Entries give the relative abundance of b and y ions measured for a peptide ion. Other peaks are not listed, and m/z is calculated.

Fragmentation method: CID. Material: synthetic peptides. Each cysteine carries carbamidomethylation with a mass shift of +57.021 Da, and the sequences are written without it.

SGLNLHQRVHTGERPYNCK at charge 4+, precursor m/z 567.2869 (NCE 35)
211.097 1% (y3(2+)); 258.145 5% (b3); 307.143 3% (y2);
341.155 2% (y5(2+)); 372.188 5% (b4); 375.510 1% (y9(3+));
381.544 1% (b10(3+)); 415.227 3% (b11(3+)); 419.205 6% (y6(2+));
421.186 5% (y3); 421.196 5% (y10(3+)); 434.234 2% (b12(3+));
453.749 12% (b8(2+)); 454.219 12% (y11(3+)); 477.248 3% (b13(3+));
483.727 6% (y7(2+)); 485.272 10% (b5); 503.283 31% (b9(2+));
506.253 21% (y12(3+)); 512.237 10% (y8(2+)); 529.282 16% (b14(3+));
562.761 2% (y9(2+)); 571.812 1% (b10(2+)); 584.250 4% (y4);
594.625 100% (y14(3+)); 615.987 4% (b16(3+)); 622.331 20% (b6);
622.336 20% (b11(2+)); 631.291 17% (y10(2+)); 650.847 5% (b12(2+));
654.001 13% (b17(3+)); 680.825 6% (y11(2+)); 681.302 14% (y5);
707.345 12% (b18(3+)); 708.029 68% (y17(3+)); 715.368 4% (b13(2+));
727.036 20% (y18(3+)); 750.389 9% (b7); 758.875 4% (y12(2+));
793.419 3% (b14(2+)); 822.905 3% (y13(2+)); 837.404 1% (y6);
841.945 1% (b15(2+)); 891.434 3% (y14(2+)); 906.490 1% (b8);
947.976 1% (y15(2+)); 966.446 1% (y7); 980.498 1% (b17(2+));
1004.998 1% (y16(2+)); 1005.559 3% (b9); 1023.468 1% (y8);
1061.540 1% (y17(2+)); 1124.515 2% (y9); 1142.618 1% (b10);
1261.574 1% (y10); 1300.687 1% (b12); 1360.643 1% (y11);
1429.729 1% (b13)

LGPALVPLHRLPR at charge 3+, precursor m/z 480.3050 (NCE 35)
171.113 5% (b2); 175.119 1% (y1); 193.132 1% (y3(2+));
268.166 4% (b3); 271.182 2% (y4(2+)); 272.172 1% (y2);
339.203 19% (b4); 385.256 1% (y3); 396.254 2% (y6(2+));
444.780 35% (y7(2+)); 449.779 1% (b9(2+)); 452.287 45% (b5);
494.314 86% (y8(2+)); 541.357 2% (y4); 550.856 90% (y9(2+));
551.355 94% (b6); 584.372 1% (b11(2+)); 586.375 51% (y10(2+));
632.898 1% (b12(2+)); 634.901 100% (y11(2+)); 648.408 1% (b7);
663.412 95% (y12(2+)); 678.416 1% (y5); 761.492 1% (b8);
791.500 1% (y6); 888.553 1% (y7); 898.551 1% (b9)

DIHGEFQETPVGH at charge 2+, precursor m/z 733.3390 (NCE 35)
213.098 4% (y2); 229.118 1% (b2); 312.167 1% (y3);
320.158 1% (y6(2+)); 350.158 1% (b6(2+)); 366.177 14% (b3);
384.188 1% (y7(2+)); 409.219 28% (y4); 414.188 1% (b7(2+));
423.199 4% (b4); 478.709 1% (b8(2+)); 510.267 18% (y5);
522.243 1% (y9(2+)); 529.233 1% (b9(2+)); 552.241 14% (b5);
577.759 1% (b10(2+)); 619.283 100% (y11(2+)); 627.293 3% (b11(2+));
639.310 6% (y6); 655.804 4% (b12(2+)); 675.826 42% (y12(2+));
699.310 10% (b6); 767.368 5% (y7); 827.368 9% (b7);
914.437 19% (y8); 956.411 18% (b8); 1043.479 9% (y9);
1057.458 24% (b9); 1100.501 47% (y10); 1154.511 1% (b10);
1237.560 3% (y11); 1253.580 14% (b11); 1310.601 15% (b12)

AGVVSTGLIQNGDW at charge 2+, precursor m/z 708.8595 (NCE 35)
205.097 17% (y1); 228.134 7% (b3); 320.124 4% (y2);
327.203 28% (b4); 377.146 6% (y3); 414.235 8% (b5);
491.188 20% (y4); 515.282 9% (b6); 572.304 4% (b7);
619.247 67% (y5); 685.388 55% (b8); 732.331 49% (y6);
798.472 62% (b9); 845.415 7% (y7); 902.437 17% (y8);
926.531 36% (b10); 1003.484 24% (y9); 1040.573 8% (b11);
1090.516 100% (y10); 1097.595 6% (b12); 1189.585 7% (y11);
1212.622 94% (b13); 1288.653 1% (y12)

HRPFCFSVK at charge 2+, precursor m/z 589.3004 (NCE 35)
240.644 1% (y4(2+)); 246.181 8% (y2); 294.167 40% (b2);
333.213 9% (y3); 349.663 5% (b5(2+)); 391.220 1% (b3);
394.194 1% (y6(2+)); 423.197 15% (b6(2+)); 442.720 2% (y7(2+));
466.713 66% (b7(2+)); 480.282 8% (y4); 516.248 31% (b8(2+));
520.771 10% (y8(2+)); 538.288 7% (b4); 640.312 7% (y5);
698.319 4% (b5); 787.381 3% (y6); 845.388 18% (b6);
884.433 100% (y7); 932.420 17% (b7); 1031.488 66% (b8);
1040.535 2% (y8)

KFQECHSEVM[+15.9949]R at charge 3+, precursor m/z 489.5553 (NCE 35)
175.119 1% (y1); 202.618 1% (b3(2+)); 211.115 1% (y3(2+));
275.636 1% (y4(2+)); 276.171 3% (b2); 319.152 1% (y5(2+));
322.154 1% (y2); 347.155 1% (b5(2+)); 387.682 4% (y6(2+));
404.229 1% (b3); 415.684 12% (b6(2+)); 421.223 5% (y3);
459.200 21% (b7(2+)); 523.722 7% (b8(2+)); 532.218 4% (y8(2+));
533.272 8% (b4); 550.265 9% (y4); 573.256 9% (b9(2+));
669.782 100% (y10(2+)); 693.302 3% (b5); 774.356 2% (y6);
830.361 1% (b6); 917.393 1% (b7); 934.387 1% (y7);
1046.436 1% (b8); 1063.430 1% (y8); 1145.504 1% (b9);
1191.488 1% (y9)

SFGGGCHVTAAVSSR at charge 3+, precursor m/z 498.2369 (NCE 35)
175.095 1% (y3(2+)); 175.119 1% (y1); 224.629 1% (y4(2+));
235.108 14% (b2); 260.148 1% (y5(2+)); 262.151 1% (y2);
292.129 2% (b3); 295.666 1% (y6(2+)); 346.190 1% (y7(2+));
349.151 4% (b4); 349.183 4% (y3); 352.134 1% (b7(2+));
401.669 1% (b8(2+)); 406.172 1% (b5); 448.251 4% (y4);
452.193 3% (b9(2+)); 464.254 1% (y9(2+)); 487.711 3% (b10(2+));
519.289 3% (y5); 523.230 2% (b11(2+)); 544.269 1% (y10(2+));
572.764 4% (b12(2+)); 572.780 4% (y11(2+)); 590.326 3% (y6);
601.291 6% (y12(2+)); 616.280 3% (b13(2+)); 629.802 100% (y13(2+));
659.796 1% (b14(2+)); 691.373 2% (y7); 703.262 1% (b7);
703.336 1% (y14(2+)); 790.442 1% (y8); 802.330 1% (b8);
903.378 1% (b9); 927.501 1% (y9); 974.415 1% (b10);
1045.452 1% (b11)

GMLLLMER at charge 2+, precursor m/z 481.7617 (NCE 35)
175.119 5% (y1); 189.069 19% (b2); 274.647 1% (y4(2+));
302.153 45% (b3); 304.162 21% (y2); 331.189 1% (y5(2+));
387.731 43% (y6(2+)); 415.237 58% (b4); 435.202 88% (y3);
453.251 10% (y7(2+)); 528.321 66% (b5); 548.286 100% (y4);
659.362 20% (b6); 661.370 70% (y5); 774.454 48% (y6);
788.404 9% (b7)

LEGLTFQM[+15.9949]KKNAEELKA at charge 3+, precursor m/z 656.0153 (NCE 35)
218.150 1% (y2); 243.134 9% (b2); 295.163 1% (y5(2+));
300.155 4% (b3); 331.234 5% (y3); 387.703 2% (y7(2+));
413.239 3% (b4); 460.277 3% (y4); 514.287 2% (b5);
589.316 10% (y10(2+)); 589.319 10% (y5); 660.356 1% (y6);
661.356 1% (b6); 689.363 3% (b12(2+)); 726.879 11% (y12(2+));
753.885 9% (b13(2+)); 774.399 8% (y7); 777.403 57% (y13(2+));
789.414 5% (b7); 818.406 33% (b14(2+)); 833.945 11% (y14(2+));
862.456 100% (y15(2+)); 874.948 32% (b15(2+)); 902.494 11% (y8);
926.977 18% (y16(2+)); 936.450 1% (b8); 938.995 21% (b16(2+));
1030.589 1% (y9); 1064.544 1% (b9); 1177.625 1% (y10);
1192.639 1% (b10); 1305.683 1% (y11); 1377.719 1% (b12);
1506.762 1% (b13)

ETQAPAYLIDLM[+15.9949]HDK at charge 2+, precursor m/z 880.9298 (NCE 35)
262.140 1% (y2); 359.156 3% (b3); 399.199 4% (y3);
430.193 7% (b4); 444.218 1% (y7(2+)); 500.760 1% (y8(2+));
527.246 1% (b5); 546.234 6% (y4); 582.292 2% (y9(2+));
598.283 2% (b6); 617.810 1% (y10(2+)); 659.318 24% (y5);
666.337 40% (y11(2+)); 701.855 11% (y12(2+)); 750.364 4% (b13(2+));
761.346 7% (b7); 765.885 9% (y13(2+)); 774.345 30% (y6);
807.877 2% (b14(2+)); 816.409 14% (y14(2+)); 874.430 1% (b8);
887.429 10% (y7); 987.515 8% (b9); 1000.513 27% (y8);
1102.542 6% (b10); 1163.577 17% (y9); 1215.626 2% (b11);
1234.614 6% (y10); 1331.666 100% (y11); 1362.661 2% (b12);
1402.703 12% (y12); 1499.720 2% (b13); 1530.762 1% (y13);
1614.747 2% (b14); 1631.810 1% (y14)

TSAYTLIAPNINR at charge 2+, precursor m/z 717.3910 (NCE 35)
260.124 1% (b3); 289.162 3% (y2); 342.693 1% (y6(2+));
399.235 1% (y7(2+)); 402.246 1% (y3); 423.187 3% (b4);
455.777 1% (y8(2+)); 506.301 4% (y9(2+)); 516.289 2% (y4);
524.235 3% (b5); 587.833 3% (y10(2+)); 613.342 100% (y5);
623.351 2% (y11(2+)); 637.319 22% (b6); 666.867 1% (y12(2+));
684.379 100% (y6); 750.403 29% (b7); 797.463 56% (y7);
821.440 33% (b8); 910.547 14% (y8); 918.493 1% (b9);
1011.595 12% (y9); 1032.536 1% (b10); 1145.620 4% (b11);
1174.658 2% (y10); 1245.695 1% (y11); 1259.663 1% (b12);
1332.727 1% (y12)